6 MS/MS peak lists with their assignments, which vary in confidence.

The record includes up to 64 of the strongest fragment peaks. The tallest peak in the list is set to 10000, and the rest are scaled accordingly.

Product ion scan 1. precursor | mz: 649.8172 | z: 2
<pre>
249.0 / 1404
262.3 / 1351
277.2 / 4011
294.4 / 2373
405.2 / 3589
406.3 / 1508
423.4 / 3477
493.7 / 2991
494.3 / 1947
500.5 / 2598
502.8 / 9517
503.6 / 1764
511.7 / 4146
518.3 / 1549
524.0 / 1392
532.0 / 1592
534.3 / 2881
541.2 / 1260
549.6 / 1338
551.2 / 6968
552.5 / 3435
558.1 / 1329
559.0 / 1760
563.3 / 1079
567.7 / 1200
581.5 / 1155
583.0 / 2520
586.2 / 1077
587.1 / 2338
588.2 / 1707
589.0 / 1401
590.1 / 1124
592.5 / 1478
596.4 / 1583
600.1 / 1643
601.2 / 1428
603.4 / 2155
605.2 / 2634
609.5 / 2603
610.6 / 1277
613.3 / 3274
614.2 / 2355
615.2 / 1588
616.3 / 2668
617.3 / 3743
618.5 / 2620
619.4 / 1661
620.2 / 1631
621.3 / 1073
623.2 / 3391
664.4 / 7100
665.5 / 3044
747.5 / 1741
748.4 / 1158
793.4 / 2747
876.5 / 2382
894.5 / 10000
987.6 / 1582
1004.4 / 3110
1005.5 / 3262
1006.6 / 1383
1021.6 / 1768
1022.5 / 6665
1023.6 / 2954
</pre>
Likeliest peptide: FEQTQ[+0.9840]IQEFK (probable, 95%)
Ion assignments:
277.2	b2
405.2	b3
423.4	y3
511.7	y8^2+
534.3	y4-17
551.2	y4
617.3	b5-18
664.4	y5
665.5	y5 13C
793.4	y6
876.5	b7
894.5	y7
1005.5	b8
1006.6	b8 13C
1022.5	y8
1023.6	y8 13C

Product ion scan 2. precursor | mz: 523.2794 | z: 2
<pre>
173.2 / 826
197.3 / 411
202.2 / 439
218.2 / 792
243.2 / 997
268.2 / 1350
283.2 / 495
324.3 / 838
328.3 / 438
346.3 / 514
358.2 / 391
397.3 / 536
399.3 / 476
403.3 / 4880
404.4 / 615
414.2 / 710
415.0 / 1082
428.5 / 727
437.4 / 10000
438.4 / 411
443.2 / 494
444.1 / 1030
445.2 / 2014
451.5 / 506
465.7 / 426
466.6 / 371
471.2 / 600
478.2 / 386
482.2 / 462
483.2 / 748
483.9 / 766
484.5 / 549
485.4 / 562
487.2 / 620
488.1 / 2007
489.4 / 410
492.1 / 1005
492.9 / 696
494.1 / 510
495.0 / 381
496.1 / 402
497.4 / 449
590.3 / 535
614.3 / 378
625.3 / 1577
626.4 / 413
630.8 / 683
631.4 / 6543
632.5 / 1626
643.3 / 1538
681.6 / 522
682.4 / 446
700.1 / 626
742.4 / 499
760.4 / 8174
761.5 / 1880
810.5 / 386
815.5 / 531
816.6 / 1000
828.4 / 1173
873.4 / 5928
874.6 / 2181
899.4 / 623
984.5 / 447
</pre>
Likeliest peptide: [+57.0215]-DLEEVKQK (likely, 75%); alternatively D[+57.0215]LEEVKQK (unlikely, 10%)
Too few site-determining ions to place the modification firmly.
Ion assignments for the first candidate:
173.2	b1
268.2	b2-18
403.3	y3
404.4	y3 13C
415.0	b3
437.4	y7^2+
485.4	y4-17
614.3	y5-17
625.3	b5-18
626.4	b5-18 13C
631.4	y5
632.5	y5 13C
643.3	b5
742.4	y6-18
760.4	y6
761.5	y6 13C
873.4	y7
874.6	y7 13C
899.4	b7

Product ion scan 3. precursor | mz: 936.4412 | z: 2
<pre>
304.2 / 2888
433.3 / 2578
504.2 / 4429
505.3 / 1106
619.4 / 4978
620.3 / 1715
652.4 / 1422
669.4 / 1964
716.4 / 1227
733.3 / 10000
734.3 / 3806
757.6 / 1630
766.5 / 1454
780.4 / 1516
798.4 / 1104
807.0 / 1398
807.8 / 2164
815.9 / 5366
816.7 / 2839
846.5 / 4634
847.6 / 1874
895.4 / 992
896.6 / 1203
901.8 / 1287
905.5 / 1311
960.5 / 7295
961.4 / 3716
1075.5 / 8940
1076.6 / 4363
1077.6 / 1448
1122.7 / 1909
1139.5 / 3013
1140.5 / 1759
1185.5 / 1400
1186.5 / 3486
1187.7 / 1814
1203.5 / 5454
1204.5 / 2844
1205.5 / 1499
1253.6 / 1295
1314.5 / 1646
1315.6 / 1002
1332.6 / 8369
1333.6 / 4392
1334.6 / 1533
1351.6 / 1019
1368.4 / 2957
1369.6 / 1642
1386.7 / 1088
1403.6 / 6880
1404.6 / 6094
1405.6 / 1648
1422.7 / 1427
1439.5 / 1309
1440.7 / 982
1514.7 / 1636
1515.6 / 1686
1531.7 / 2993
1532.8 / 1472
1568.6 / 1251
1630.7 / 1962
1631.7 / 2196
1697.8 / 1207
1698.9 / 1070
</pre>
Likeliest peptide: LQVQAEQDNLNDAEER (confident, 99%)
Ion assignments:
304.2	y2
433.3	y3
504.2	y4
505.3	y4 13C
619.4	y5
620.3	y5 13C
652.4	b6-17
669.4	b6
733.3	y6
734.3	y6 13C
766.5	y13^2+
780.4	b7-17
807.0	y14-18^2+
815.9	y14^2+
846.5	y7
847.6	y7 13C
895.4	b8-17
960.5	y8
961.4	y8 13C
1075.5	y9
1076.6	y9 13C
1139.5	b10
1140.5	b10 13C
1185.5	y10-18
1186.5	y10-17
1187.7	y10-17 13C
1203.5	y10
1204.5	y10 13C
1253.6	b11
1332.6	y11
1333.6	y11 13C
1351.6	b12-17
1386.7	y12-17
1403.6	y12
1404.6	y12 13C
1422.7	b13-17
1514.7	y13-17
1515.6	y13-17 13C
1531.7	y13
1532.8	y13 13C
1630.7	y14
1631.7	y14 13C
1697.8	b15
1698.9	b15 13C

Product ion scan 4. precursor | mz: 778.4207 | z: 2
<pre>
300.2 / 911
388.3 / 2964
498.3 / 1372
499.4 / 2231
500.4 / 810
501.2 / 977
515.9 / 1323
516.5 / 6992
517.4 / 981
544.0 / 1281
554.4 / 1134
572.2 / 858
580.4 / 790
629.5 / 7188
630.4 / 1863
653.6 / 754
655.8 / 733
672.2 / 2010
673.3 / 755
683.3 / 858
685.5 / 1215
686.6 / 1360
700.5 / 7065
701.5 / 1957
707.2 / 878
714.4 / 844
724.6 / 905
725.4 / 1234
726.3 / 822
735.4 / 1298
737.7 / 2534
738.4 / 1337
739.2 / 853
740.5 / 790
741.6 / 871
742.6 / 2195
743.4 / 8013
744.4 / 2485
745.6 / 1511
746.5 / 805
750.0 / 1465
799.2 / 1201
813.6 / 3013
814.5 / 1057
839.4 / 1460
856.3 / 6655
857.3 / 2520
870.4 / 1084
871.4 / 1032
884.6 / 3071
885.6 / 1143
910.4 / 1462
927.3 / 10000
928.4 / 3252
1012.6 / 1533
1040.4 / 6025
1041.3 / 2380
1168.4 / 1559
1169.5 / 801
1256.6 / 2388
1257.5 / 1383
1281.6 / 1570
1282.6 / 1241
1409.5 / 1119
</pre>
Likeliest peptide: [+57.0215]-IEDEQALALQLQK (likely, 75%); alternatively something unlisted (unlikely, 25%)
Ion assignments:
300.2	b2
388.3	y3
498.3	y4-18
516.5	y4
517.4	y4 13C
544.0	b4
629.5	y5
630.4	y5 13C
672.2	b5
673.3	b5 13C
683.3	y6-17
700.5	y6
701.5	y6 13C
743.4	b6
744.4	b6 13C
813.6	y7
814.5	y7 13C
839.4	b7-17
856.3	b7
857.3	b7 13C
884.6	y8
885.6	y8 13C
910.4	b8-17
927.3	b8
928.4	b8 13C
1012.6	y9
1040.4	b9
1041.3	b9 13C
1168.4	b10
1169.5	b10 13C
1256.6	y11
1257.5	y11 13C
1281.6	b11
1282.6	b11 13C
1409.5	b12

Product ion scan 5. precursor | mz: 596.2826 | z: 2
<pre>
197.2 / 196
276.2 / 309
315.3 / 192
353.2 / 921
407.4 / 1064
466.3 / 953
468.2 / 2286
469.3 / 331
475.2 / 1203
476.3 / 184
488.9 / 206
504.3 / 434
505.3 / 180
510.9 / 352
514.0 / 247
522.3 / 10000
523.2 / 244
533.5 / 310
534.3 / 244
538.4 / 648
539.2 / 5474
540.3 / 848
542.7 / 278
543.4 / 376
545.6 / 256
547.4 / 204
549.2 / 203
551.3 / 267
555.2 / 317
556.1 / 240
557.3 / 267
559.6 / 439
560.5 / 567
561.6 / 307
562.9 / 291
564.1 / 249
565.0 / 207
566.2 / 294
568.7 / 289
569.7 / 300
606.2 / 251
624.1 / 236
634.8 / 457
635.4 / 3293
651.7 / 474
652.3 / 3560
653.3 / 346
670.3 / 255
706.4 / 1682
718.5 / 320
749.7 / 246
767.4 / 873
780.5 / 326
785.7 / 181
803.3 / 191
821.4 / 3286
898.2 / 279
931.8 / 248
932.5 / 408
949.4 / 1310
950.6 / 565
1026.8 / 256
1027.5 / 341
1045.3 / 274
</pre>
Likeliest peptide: Q[+0.9840]IQDAIDMEK (probable, 95%)
Ion assignments:
276.2	y2
353.2	b3-18
407.4	y3
466.3	y8-18^2+
468.2	b4-18
475.2	y8^2+
504.3	y4-18
522.3	y4
523.2	y4 13C
557.3	b5
635.4	y5
670.3	b6
706.4	y6
767.4	b7-18
821.4	y7
932.5	y8-17
949.4	y8
950.6	y8 13C
1027.5	b9-18

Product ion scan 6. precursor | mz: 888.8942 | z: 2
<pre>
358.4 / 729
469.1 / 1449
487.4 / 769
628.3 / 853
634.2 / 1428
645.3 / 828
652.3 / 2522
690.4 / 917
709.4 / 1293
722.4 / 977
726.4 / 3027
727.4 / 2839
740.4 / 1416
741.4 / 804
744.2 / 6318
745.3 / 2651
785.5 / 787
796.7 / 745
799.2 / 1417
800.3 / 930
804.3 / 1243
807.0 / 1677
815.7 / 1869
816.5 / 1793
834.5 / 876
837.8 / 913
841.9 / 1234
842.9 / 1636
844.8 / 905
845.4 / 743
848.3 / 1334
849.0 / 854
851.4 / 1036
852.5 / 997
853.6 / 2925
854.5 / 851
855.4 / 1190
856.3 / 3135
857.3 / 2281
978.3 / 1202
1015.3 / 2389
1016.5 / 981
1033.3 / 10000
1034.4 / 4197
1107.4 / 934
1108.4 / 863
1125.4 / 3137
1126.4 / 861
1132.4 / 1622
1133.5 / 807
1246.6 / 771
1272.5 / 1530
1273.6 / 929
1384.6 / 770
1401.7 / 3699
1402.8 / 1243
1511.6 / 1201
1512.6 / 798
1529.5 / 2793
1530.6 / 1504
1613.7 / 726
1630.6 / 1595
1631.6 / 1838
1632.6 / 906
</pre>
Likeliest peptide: IEGGSSNVFSM[+15.9949]FEQTQ (confident, 99%)
Ion assignments:
628.3	b7-17
634.2	y5-18
645.3	b7
652.3	y5
744.2	b8
745.3	b8 13C
799.2	y6
800.3	y6 13C
978.3	b10
1015.3	y8-18
1016.5	y8-18 13C
1033.3	y8
1034.4	y8 13C
1107.4	b11-18
1125.4	b11
1126.4	b11 13C
1132.4	y9
1133.5	y9 13C
1246.6	y10
1272.5	b12
1273.6	b12 13C
1384.6	b13-17
1401.7	b13
1402.8	b13 13C
1511.6	b14-18
1529.5	b14
1530.6	b14 13C
1613.7	b15-17
1630.6	b15
1631.6	b15 13C

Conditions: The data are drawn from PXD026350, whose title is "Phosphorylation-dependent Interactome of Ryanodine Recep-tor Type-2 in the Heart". Source organism: Mus musculus. The study maps proteins that bind the cardiac ryanodine receptor RyR2 in mouse ventricles and asks how phosphorylation at serine 2814 changes these interactions. Wild-type ventricular lysates were pulled down with anti-RyR2 antibody, IgG isotype control or beads only. Parallel anti-RyR2 pull-downs were done from wild-type, S2814A (non-phosphorylatable) and S2814D (phosphomimetic) knock-in mice. Conditions of this sample: material: heart ventricle lysate; treatment: IgG isotype control antibody. Protease for the digest: trypsin. Run on LTQ Orbitrap Discovery, fragmented with CID. Fragment m/z values are accurate only to about 0.5.